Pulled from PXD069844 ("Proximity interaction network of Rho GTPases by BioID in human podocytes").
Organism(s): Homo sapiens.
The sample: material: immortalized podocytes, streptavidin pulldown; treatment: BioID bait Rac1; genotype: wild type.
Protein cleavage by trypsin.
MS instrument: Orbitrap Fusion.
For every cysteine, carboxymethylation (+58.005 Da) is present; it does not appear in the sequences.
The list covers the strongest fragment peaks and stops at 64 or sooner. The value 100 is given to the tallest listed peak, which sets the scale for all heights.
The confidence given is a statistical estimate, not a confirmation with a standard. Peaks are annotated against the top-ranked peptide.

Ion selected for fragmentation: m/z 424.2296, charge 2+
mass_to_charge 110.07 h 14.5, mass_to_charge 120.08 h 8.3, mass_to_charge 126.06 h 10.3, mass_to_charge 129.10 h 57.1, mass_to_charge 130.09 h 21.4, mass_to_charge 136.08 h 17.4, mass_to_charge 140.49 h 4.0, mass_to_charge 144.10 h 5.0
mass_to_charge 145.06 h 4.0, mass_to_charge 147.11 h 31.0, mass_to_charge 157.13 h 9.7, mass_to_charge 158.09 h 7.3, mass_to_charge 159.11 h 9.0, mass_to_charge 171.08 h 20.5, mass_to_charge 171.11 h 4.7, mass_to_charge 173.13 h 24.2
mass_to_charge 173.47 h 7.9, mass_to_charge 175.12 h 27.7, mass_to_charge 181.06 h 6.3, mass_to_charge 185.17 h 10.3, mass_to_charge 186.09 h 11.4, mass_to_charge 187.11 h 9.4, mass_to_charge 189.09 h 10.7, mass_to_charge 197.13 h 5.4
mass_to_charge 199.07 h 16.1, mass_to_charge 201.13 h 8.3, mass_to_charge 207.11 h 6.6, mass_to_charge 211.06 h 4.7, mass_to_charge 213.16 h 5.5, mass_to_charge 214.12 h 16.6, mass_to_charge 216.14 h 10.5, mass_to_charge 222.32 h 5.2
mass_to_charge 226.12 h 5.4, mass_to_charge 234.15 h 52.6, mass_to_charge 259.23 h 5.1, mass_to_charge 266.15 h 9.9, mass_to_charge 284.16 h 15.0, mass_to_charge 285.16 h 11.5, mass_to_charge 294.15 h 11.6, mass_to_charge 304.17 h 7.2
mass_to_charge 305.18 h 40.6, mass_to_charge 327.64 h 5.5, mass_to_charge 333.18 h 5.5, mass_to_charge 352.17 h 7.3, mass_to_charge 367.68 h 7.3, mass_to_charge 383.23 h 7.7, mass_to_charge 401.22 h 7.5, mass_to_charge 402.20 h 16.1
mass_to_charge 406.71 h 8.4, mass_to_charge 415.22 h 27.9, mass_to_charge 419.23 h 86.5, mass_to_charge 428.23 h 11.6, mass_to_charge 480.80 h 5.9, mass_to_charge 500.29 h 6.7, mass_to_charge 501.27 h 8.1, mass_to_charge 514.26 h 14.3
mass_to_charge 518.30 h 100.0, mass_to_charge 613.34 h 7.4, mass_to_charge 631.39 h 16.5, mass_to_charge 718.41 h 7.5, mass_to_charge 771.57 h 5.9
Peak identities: 147.11 = y(1) +K, 234.15 = y(2) +S, 305.18 = y(3) +A, 419.23 = y(4) +N, 518.30 = y(5) +V, 631.39 = y(6) +I, 718.41 = y(7) +S, 129.10 = y(1)-18, 130.09 = y(1)-17, 216.14 = y(2)-18, 401.22 = y(4)-18, 402.20 = y(4)-17, 500.29 = y(5)-18, 501.27 = y(5)-17, 199.07 = b(2)-18, 189.09 = a(2), 415.22 = parent-18^2, 158.09 = int(NA-28), 173.13 = int(SI-28), 186.09 = int(NA), 201.13 = int(SI), 214.12 = int(VN), 285.16 = int(VNA)
Sequences that fit:
1. ESIVNASK 99%
Modifications: none
Molecular formula: C35H62N10O14
Calculated monoisotopic mass: 846.4447 Da
Mass error: -0.1 ppm
Explained intensity: 64%
Bond coverage: 7 of 7
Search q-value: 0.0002
Source protein: Copine-8 (CPNE8, Q86YQ8)
Residues: 454-461